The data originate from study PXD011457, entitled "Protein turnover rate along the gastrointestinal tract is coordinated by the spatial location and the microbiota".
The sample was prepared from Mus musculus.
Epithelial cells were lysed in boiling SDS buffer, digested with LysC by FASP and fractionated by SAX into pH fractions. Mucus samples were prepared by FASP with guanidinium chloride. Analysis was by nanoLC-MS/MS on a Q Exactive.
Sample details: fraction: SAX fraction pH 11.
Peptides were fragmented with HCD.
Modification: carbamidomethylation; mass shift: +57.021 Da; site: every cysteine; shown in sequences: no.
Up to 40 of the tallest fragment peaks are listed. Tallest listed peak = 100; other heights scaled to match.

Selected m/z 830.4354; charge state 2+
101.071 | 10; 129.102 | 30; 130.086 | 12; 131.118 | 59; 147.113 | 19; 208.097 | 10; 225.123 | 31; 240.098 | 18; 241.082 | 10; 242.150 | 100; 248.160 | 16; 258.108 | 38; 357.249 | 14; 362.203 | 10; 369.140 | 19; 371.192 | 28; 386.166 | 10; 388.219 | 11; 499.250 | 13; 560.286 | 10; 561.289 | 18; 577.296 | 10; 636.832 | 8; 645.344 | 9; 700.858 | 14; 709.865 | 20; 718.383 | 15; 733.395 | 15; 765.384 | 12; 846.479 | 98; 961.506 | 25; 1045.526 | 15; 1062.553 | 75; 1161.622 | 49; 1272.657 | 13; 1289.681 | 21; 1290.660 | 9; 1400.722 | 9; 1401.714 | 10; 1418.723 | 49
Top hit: LQEQVTDLRSQNTK
ID confidence: very strong
Monoisotopic mass: 1658.8588 Da; Intensity explained: 82%; Bonds covered: 11 of 13; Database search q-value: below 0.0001; Protein match: Nucleoprotein TPR (Tpr, F6ZDS4); Protein's organism: Mus musculus; Measured neutral mass: 1658.856 Da; Order not fixed by the main ion series: L1-Q2, S10-Q11
Assignments: 101.071 (imm(Q)), 129.102 (y_1-H2O+), 130.086 (y_1-NH3+), 147.113 (y_1+), 225.123 (b_2-NH3+), 240.098 (QE-H2O internal), 242.150 (b_2+), 248.160 (y_2+), 258.108 (QE internal), 362.203 (y_3+), 371.192 (b_3+), 386.166 (QEQ internal), 499.250 (b_4+), 577.296 (y_5+), 636.832 (y_11-NH3++), 645.344 (y_11++), 700.858 (y_12-H2O++), 709.865 (y_12++), 733.395 (y_6+), 765.384 (y_13-NH3++), 846.479 (y_7+), 961.506 (y_8+), 1045.526 (y_9-NH3+), 1062.553 (y_9+), 1161.622 (y_10+), 1272.657 (y_11-NH3+), 1289.681 (y_11+), 1400.722 (y_12-H2O+), 1401.714 (y_12-H2O+ isotope), 1418.723 (y_12+)